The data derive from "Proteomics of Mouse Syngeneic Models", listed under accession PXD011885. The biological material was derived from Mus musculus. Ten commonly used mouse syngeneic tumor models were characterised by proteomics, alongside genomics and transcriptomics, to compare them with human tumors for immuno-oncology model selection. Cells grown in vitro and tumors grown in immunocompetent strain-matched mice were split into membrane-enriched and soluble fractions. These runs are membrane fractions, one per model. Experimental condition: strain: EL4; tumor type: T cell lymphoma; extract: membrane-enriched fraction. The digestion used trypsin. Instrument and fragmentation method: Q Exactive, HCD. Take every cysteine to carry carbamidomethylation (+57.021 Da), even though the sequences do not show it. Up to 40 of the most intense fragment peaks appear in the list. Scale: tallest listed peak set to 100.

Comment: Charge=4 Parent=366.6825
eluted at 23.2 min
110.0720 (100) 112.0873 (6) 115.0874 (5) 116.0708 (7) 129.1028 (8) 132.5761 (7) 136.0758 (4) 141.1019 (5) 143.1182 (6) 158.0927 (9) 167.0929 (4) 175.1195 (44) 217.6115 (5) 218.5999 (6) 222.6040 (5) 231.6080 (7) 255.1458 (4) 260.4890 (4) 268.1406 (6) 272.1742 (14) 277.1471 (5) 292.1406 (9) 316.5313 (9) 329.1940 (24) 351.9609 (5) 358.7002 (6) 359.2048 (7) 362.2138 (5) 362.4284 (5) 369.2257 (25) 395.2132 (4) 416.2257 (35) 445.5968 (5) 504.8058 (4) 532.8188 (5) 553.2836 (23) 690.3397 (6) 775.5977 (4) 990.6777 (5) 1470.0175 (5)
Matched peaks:
immonium H: 110.0720
y1: 175.1195
y4: 416.2257
y3: 329.1940
y5: 553.2836
y1-NH3: 158.0927
b3: 292.1406
b5-H2O++: 231.6080
immonium R-NH3: 112.0873
y5-H2O++: 268.1406
prec-NH3++++: 362.4284
y5++: 277.1471
Possible peptides:
1. PGHTSSSSGLHSPGR: fairly confident
Molecular formula: C59H94N22O22
Theoretical neutral mass: 1462.6913 Da
Taxon: Mus musculus
Residues the ladder does not order: P1-H3, T4-L10, P13-G14